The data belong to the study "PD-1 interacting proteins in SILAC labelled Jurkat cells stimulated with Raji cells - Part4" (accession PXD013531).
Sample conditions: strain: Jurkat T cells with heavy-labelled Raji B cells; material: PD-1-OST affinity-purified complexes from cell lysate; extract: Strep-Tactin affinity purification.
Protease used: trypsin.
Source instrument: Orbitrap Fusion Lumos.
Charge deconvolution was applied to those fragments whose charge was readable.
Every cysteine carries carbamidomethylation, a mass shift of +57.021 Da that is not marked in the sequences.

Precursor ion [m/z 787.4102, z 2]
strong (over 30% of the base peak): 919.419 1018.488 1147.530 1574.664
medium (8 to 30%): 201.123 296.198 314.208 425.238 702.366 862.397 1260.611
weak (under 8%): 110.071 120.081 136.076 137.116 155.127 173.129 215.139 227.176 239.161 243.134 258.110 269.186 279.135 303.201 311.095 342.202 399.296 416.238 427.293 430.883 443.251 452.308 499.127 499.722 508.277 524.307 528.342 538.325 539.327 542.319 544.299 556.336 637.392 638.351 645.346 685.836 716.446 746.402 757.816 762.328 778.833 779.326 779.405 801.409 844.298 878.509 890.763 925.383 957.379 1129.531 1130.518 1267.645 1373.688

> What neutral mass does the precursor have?
In daltons, 1572.806, from (m/z − 1.00728) × 2.

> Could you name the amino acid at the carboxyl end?
Lysine [K].

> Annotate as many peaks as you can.
y(1): 155.127
y(3): 416.238
y(5): 544.299
y(6): 645.346
y(7): 702.366
y(8): 862.397
y(9): 919.419
y(10): 1018.488
y(11): 1147.530
y(12): 1260.611
y(13): 1373.688
b(2): 201.123
b(3): 314.208
b(4): 427.293
b(5): 556.336
y(1)-H2O: 137.116
b(3)-H2O: 296.198
b(5)-H2O: 538.325
b(6)-H2O: 637.392
a(2): 173.129
a(4): 399.296
a(5): 528.342
LE-CO internal: 215.139
LL internal: 227.176
LE internal: 243.134
LEV internal: 342.202
SLLE internal: 443.251
F immonium: 120.081

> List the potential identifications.
LSLLEVGCGTGANFK[Label:13C(6)15N(2)], 99%

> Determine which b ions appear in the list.
b2, b3, b4 and b5.

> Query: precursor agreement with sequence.
The mass error is -0.2 ppm, as the calculated m/z is 787.4103.

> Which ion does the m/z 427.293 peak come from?
That's b(4) at m/z 427.293, in other words the first 4 residues (LSLL), charge 1+.